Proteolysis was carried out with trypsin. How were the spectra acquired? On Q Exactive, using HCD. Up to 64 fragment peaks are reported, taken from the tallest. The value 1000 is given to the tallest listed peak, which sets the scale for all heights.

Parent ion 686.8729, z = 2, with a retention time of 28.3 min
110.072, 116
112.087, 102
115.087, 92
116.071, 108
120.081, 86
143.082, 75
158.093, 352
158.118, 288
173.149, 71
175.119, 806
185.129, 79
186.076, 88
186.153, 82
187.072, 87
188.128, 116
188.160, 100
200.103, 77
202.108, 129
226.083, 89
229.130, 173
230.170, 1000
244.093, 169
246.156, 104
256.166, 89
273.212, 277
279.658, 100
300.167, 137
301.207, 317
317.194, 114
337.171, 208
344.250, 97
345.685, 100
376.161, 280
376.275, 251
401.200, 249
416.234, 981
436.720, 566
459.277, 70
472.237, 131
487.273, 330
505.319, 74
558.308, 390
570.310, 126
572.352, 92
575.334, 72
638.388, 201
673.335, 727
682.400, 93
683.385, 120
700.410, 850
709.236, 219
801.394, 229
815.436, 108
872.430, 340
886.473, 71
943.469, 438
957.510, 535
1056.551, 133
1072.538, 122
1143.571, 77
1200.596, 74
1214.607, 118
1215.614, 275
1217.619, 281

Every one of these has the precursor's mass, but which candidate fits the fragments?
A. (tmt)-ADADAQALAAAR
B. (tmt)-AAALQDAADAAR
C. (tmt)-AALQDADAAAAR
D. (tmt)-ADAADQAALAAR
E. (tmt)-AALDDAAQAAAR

D, i.e. (tmt)-ADAADQAALAAR. Matches (b and y ions) = 15 for A, 6 for B, 6 for C, 18 for D and 6 for E.

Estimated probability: 0.99
Interpreted peaks:
- cleaved tag, 230.170
- b2, 416.234
- y7, 700.410
- y1, 175.119
- b5, 673.335
- y10, 957.510
- b8, 943.469
- b4, 558.308
- y1-NH3, 158.093
- b7, 872.430
- b3, 487.273
- b1, 301.207
- a1, 273.212
- b6, 801.394
- y2-NH3, 229.130
- internal-DQ, 244.093
- y3-NH3, 300.167
- b9, 1056.551
- y11, 1072.538
- y7-NH3, 683.385
- y3, 317.194
- y8, 815.436
- y2, 246.156
- Imm-R-NH3, 112.087
- y6, 572.352
- internal-AA-CO, 115.087
- internal-AAL, 256.166
- internal-DA, 187.072
- internal-AL, 185.129
- internal-QA, 200.103
- internal-AA, 143.082
- y9, 886.473
- a3, 459.277